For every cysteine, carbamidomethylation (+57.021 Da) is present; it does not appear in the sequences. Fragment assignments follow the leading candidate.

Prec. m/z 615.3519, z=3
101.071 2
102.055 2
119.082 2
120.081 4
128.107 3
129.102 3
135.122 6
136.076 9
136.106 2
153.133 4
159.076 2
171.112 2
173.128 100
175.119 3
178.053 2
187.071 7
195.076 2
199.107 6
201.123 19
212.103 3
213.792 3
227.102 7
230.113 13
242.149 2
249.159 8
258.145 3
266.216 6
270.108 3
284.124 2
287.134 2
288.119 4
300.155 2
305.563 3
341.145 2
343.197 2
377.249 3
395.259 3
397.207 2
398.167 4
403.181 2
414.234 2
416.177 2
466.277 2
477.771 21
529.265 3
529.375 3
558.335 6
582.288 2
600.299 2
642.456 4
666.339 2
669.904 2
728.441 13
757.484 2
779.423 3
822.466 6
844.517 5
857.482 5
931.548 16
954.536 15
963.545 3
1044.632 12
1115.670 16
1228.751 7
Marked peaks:
m/z 101.071: Q immonium
m/z 102.055: E immonium
m/z 135.122: y1-H2O
m/z 136.106: y1-NH3
m/z 153.133: y1
m/z 159.076: internal-GE-CO
m/z 171.112: internal-LG
m/z 173.128: a2
m/z 187.071: internal-GE
m/z 201.123: b2
m/z 212.103: internal-TQ-H2O
m/z 230.113: internal-TQ
m/z 242.149: internal-QL
m/z 258.145: b3
m/z 266.216: y2
m/z 270.108: internal-GET-H2O
m/z 288.119: internal-GET
m/z 300.155: internal-LGE
m/z 343.197: internal-TQL
m/z 377.249: y3-H2O
m/z 395.259: y3
m/z 403.181: internal-LSSD
m/z 414.234: internal-TQLA
m/z 416.177: internal-GETQ
m/z 466.277: y8(2+)
m/z 529.375: y4
m/z 558.335: y10(2+)
m/z 642.456: y5
m/z 669.904: y12-H2O(2+)
m/z 757.484: y6
m/z 822.466: y15(2+)
m/z 844.517: y7
m/z 931.548: y8
m/z 1044.632: y9
m/z 1115.670: y10
m/z 1228.751: y11
Putative peptide: SLGETQLALSSDLK(+6.02)ELK(+6.02)
ID confidence: 99%
Other possibilities: none found
Modifications: a heavy SILAC label on K14 and a heavy SILAC label on K17 | Theoretical neutral mass: 1843.0341 Da | Precursor error: -0.1 ppm | Bonds covered: 13 of 16 | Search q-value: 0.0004 | Taxon: Mus musculus | Observed mass: 1843.034 Da | Stretches of unproven order: S1-L2, E4-Q6

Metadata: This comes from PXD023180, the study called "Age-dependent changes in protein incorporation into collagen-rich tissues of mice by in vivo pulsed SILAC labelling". This sample is of Mus musculus origin. The sample: treatment: pulsed SILAC heavy lysine diet. For digestion, trypsin was used. Fragmentation: HCD.